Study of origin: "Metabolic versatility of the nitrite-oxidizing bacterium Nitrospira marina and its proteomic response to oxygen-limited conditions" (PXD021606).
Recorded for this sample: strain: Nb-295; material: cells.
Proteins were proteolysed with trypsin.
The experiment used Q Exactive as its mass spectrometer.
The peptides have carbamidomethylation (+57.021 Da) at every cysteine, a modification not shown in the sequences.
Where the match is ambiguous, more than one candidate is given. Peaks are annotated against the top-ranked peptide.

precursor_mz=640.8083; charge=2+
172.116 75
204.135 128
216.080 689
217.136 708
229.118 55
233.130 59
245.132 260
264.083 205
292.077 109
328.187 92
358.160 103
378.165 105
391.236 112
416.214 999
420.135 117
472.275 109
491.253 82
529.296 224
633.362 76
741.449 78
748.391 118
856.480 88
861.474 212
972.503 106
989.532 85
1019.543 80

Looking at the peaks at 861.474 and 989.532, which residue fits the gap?
The gap comes to 128.058. The residue that fits is glutamine (Q), residue mass 128.059.

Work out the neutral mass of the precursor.
1279.602 Da; that is (m/z − 1.00728) times 2.

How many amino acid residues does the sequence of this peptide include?
It has 10 residues.

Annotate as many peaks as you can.
y(3)+ +MLK (391.236) | y(5)+ +LE (633.362) | y(6)+ +D (748.391) | y(7)+ +I (861.474) | y(8)+ +Q (989.532) | b(2)+ +CM (292.077) | b(3)+ +Q (420.135) | y(8)-NH3+ (972.503) | a(2)+ (264.083) | internal-DLE (358.160)

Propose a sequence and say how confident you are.
CMQIDLEMLK (firm, 99%)

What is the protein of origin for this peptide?
AmmeMemoRadiSam system protein B (NIDE2493, D8PG16, Nitrospira defluvii), residues 345 to 354.

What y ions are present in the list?
y3, y5, y6, y7 and y8.

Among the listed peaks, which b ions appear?
b2 and b3.